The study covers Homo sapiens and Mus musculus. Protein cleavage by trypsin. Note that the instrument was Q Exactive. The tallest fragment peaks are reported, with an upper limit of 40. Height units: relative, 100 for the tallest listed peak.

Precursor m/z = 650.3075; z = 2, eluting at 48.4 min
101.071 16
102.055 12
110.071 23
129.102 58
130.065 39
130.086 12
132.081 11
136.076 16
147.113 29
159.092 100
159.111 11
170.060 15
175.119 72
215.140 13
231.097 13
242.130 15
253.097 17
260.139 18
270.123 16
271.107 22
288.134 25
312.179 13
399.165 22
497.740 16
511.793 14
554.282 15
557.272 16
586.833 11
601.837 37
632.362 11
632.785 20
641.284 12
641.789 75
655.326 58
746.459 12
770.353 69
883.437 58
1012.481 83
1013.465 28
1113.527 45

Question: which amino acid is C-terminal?
R (arginine).

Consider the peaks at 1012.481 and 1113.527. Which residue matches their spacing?
Delta = 101.046; match: threonine (T) (residue mass 101.048).

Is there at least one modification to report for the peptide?
No, none.

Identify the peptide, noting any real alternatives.
WTELDTNQHR
Match probability: 99%
Close rivals: -

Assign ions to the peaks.
175.119 [y1], 312.179 [y2], 554.282 [y4], 655.326 [y5], 770.353 [y6], 883.437 [y7], 1012.481 [y8], 1113.527 [y9], 557.272 [y9^2+], 288.134 [b2], 497.740 [y8-H2O^2+], 270.123 [b2-H2O], 399.165 [b3-H2O], 260.139 [a2], 641.789 [parent-NH3^2+], 231.097 [internal-TE], 101.071 [immonium Q], 102.055 [immonium E], 110.071 [immonium H], 159.092 [immonium W]

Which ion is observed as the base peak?
The annotation at m/z 159.092 is immonium W, which stands for the immonium ion of tryptophan.

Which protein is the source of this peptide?
Striatin-interacting protein 1 (STRIP1, Q5VSL9, Homo sapiens), residues 114 to 123 (other genes whose proteins hold it: 1).